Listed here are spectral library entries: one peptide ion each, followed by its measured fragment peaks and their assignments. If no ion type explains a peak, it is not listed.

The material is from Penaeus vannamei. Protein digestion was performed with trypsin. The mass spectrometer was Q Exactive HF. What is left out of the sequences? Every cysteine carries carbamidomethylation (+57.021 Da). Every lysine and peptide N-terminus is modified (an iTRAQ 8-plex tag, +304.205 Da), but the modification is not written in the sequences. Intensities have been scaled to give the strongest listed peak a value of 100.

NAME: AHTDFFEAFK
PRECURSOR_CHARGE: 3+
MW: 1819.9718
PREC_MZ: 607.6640
productMz 102.055; height 25.4; ion immonium E,
productMz 110.071; height 43.8; ion immonium H,
productMz 257.156; height 14.1; ion b2^2+,
productMz 307.680; height 12.0; ion b3^2+,
productMz 356.187; height 22.3; ion b4-H2O^2+,
productMz 365.193; height 100.0; ion b4^2+,
productMz 376.244; height 32.8; ion b1,
productMz 438.727; height 44.6; ion b5^2+,
productMz 451.314; height 90.0; ion y1,
productMz 503.257; height 9.8; ion b6-H2O^2+,
productMz 512.263; height 11.2; ion b6^2+,
productMz 513.309; height 9.6; ion b2,
productMz 576.783; height 13.8; ion b7^2+,
productMz 598.384; height 28.0; ion y2,
productMz 669.422; height 21.4; ion y3,
productMz 729.380; height 14.2; ion b4,
productMz 798.469; height 9.3; ion y4,
productMz 876.445; height 9.0; ion b5
Reliability: secure

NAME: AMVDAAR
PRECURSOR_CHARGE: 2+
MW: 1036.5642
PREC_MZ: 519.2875
productMz 104.053; height 4.4; ion immonium M,
productMz 112.087; height 9.5; ion immonium R-NH3,
productMz 158.092; height 26.1; ion y1-NH3,
productMz 175.119; height 84.4; ion y1,
productMz 229.129; height 12.4; ion y2-NH3,
productMz 246.155; height 5.5; ion y2,
productMz 300.164; height 9.7; ion y3-NH3,
productMz 305.210; height 13.2; ion cleaved tag,
productMz 317.192; height 100.0; ion y3,
productMz 348.250; height 7.0; ion a1,
productMz 376.247; height 50.0; ion b1,
productMz 415.191; height 6.5; ion y4-NH3,
productMz 432.219; height 7.7; ion y4,
productMz 479.294; height 4.6; ion a2,
productMz 507.287; height 23.5; ion b2,
productMz 510.283; height 4.6; ion precursor-H2O^2+,
productMz 531.290; height 12.3; ion y5,
productMz 606.361; height 11.2; ion b3,
productMz 662.324; height 26.0; ion y6,
productMz 721.382; height 41.5; ion b4,
productMz 792.419; height 14.6; ion b5,
productMz 863.461; height 6.4; ion b6
Reliability: secure